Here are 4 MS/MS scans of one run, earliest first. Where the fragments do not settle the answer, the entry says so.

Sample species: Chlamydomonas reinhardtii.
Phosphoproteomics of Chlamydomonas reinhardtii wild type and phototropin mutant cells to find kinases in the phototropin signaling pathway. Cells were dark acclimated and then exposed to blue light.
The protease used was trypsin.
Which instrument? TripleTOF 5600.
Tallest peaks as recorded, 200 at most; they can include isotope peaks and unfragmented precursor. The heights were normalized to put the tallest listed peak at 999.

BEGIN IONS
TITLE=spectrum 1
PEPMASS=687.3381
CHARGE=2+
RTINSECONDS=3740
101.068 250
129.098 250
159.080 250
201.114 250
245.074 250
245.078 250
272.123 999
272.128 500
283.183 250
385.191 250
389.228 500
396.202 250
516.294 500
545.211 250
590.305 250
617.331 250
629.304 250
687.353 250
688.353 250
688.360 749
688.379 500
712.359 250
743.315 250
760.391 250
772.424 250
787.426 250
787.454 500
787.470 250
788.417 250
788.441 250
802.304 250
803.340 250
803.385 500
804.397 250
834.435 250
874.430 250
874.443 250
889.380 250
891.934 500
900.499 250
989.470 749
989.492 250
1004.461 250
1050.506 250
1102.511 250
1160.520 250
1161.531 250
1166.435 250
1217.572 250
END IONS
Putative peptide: GVDIDAGDELVDR (very high)
PTMs: none; Theoretical neutral mass: 1372.6470 Da; Precursor error: +10.6 ppm; Backbone bonds with an ion: 6 of 12; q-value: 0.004; Order not fixed by the main ion series: G1-V2, G7-D8, E9-R13
Fragment annotation: 272.123 b3, 743.315 b8, 803.385 y7, 874.430 y8, 989.470 y9, 1217.572 y11

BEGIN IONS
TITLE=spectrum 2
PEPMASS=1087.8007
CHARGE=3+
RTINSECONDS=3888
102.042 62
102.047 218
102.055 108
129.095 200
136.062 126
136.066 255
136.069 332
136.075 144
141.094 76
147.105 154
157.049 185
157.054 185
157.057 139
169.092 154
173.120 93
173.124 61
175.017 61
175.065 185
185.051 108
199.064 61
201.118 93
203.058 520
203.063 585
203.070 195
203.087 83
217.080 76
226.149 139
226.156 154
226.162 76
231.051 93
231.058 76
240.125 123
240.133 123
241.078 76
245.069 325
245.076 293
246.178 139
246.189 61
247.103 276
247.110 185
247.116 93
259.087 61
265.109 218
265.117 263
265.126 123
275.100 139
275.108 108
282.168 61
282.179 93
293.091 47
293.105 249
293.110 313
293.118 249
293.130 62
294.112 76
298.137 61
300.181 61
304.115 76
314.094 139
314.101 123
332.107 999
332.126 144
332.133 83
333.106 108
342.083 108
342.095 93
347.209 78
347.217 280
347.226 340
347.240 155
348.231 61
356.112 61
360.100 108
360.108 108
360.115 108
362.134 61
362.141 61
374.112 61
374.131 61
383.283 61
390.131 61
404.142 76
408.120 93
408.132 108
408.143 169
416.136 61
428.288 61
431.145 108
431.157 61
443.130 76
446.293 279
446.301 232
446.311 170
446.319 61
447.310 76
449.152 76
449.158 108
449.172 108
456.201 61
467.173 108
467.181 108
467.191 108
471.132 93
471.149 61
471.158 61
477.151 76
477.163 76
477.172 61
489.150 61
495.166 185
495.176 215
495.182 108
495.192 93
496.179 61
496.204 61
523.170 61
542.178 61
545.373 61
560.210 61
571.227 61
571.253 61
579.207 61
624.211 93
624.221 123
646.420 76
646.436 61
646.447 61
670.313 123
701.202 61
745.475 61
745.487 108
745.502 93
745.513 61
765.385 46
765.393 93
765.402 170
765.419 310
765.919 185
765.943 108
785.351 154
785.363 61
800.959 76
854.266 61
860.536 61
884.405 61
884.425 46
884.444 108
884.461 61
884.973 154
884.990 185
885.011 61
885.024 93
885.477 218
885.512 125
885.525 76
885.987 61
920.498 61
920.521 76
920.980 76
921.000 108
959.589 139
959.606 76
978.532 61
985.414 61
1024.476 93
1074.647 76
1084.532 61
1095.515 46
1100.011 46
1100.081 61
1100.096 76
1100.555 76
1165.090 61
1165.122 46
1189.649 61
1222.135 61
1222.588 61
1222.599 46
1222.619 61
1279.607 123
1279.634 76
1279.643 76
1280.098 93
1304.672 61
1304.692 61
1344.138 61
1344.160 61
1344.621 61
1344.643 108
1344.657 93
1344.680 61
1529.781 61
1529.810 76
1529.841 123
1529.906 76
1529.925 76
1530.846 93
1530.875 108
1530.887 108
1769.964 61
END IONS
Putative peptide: SDEY[+79.9663]EDDEEDDAPAAPKDDDVDVTVVTVK (moderate) / SDEYEDDEEDDAPAAPKDDDVDVT[+79.9663]VVTVK (very low)
Localization is not certain.
Fragment annotation (top candidate): 102.055 immonium E, 136.075 immonium Y, 185.051 b2-18, 203.063 b2, 246.178 y2, 304.115 a3, 314.101 b3-18, 332.107 b3, 347.226 y3, 348.231 y3 13C, 428.288 y4-18, 446.293 y4, 545.373 y5, 646.420 y6, 745.487 y7, 765.402 y14(2+), 884.973 y17(2+), 920.498 y18(2+), 921.000 y18(2+) 13C, 959.589 y9, 1100.011 y21(2+), 1279.607 y24(2+), 1280.098 y24(2+) 13C, 1304.672 y12, 1529.810 y14

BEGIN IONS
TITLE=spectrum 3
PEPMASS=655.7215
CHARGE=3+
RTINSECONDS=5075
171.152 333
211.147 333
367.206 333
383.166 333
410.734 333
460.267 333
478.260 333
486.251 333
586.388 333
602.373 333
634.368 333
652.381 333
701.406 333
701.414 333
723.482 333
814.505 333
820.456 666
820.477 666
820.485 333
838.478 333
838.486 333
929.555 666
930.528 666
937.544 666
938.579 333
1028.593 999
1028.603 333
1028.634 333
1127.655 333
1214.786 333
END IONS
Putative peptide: RVPTPTVSVVDLVVQVEK (high)
PTMs: none; Theoretical neutral mass: 1964.1306 Da; Precursor error: +6.1 ppm; Backbone bonds with an ion: 5 of 17; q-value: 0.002; Order not fixed by the main ion series: R1-T6, V7-S8, V10-D11, V13-K18
Fragment annotation: 410.734 b8-18(2+), 460.267 b9-18(2+), 486.251 y4-17, 634.368 b6-18, 652.381 b6, 701.414 y6, 814.505 y7, 820.477 b8-18, 838.478 b8, 937.544 b9, 1028.603 y9, 1127.655 y10

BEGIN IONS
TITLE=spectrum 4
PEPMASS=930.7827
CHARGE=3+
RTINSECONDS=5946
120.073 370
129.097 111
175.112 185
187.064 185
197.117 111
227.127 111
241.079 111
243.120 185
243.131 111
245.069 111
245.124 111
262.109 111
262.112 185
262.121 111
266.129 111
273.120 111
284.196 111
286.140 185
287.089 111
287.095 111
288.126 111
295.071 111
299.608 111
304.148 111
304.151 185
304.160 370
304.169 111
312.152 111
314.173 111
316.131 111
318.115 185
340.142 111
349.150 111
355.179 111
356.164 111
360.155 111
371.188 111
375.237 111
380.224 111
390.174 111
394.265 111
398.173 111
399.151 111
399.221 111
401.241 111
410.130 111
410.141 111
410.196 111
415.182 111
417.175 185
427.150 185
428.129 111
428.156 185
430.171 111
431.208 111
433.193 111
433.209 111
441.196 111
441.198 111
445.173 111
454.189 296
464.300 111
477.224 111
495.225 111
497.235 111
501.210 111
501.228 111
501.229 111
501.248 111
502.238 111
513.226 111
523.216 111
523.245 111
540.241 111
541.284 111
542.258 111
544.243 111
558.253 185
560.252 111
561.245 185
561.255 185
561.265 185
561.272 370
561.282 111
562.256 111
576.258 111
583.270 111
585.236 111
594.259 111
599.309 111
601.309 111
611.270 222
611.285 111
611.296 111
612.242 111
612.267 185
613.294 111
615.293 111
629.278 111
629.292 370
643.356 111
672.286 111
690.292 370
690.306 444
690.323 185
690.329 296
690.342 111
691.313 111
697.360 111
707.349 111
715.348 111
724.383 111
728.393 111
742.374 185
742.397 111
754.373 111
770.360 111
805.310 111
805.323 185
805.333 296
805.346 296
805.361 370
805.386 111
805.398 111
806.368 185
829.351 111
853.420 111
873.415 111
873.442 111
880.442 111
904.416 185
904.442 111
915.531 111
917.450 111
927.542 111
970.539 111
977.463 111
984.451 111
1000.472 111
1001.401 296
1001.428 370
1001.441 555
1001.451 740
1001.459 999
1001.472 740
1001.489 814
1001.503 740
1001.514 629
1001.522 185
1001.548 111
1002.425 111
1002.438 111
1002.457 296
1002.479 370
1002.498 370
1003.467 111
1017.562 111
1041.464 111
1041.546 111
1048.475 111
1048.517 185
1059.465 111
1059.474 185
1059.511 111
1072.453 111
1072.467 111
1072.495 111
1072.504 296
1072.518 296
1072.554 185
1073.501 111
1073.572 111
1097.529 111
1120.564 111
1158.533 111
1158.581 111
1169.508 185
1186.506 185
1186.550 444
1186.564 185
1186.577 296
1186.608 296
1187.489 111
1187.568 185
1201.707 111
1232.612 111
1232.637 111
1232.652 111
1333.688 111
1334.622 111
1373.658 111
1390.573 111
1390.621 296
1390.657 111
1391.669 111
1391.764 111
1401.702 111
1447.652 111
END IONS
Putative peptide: SANGDLALMDAVLEGFNAPVDEGAEER (very high)
PTMs: none; Theoretical neutral mass: 2789.2814 Da; Precursor error: +16.1 ppm; Backbone bonds with an ion: 18 of 26; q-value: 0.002; Order not fixed by the main ion series: S1-N3, G4-D5, D10-A11, L13-E14, G15-F16, G23-A24, E26-R27
Fragment annotation: 245.124 a3, 273.120 b3, 284.196 internal-AVL, 286.140 internal-GDL, 304.160 y2, 318.115 internal-MDA, 399.221 internal-DAVL, 417.175 a5, 427.150 b5-18, 433.209 y3, 441.198 internal-PVDE, 445.173 b5, 501.229 y9(2+), 540.241 b6-18, 544.243 y5-17, 558.253 b6, 561.265 y5, 611.270 b7-18, 629.292 b7, 672.286 y6-18, 690.306 y6, 742.374 b8, 805.333 y7, 873.415 b9, 904.416 y8, 1001.451 y9, 1041.464 b11-18, 1059.474 b11, 1072.504 y10, 1073.501 y10 13C, 1158.533 b12, 1169.508 y11-17, 1186.550 y11, 1390.621 y13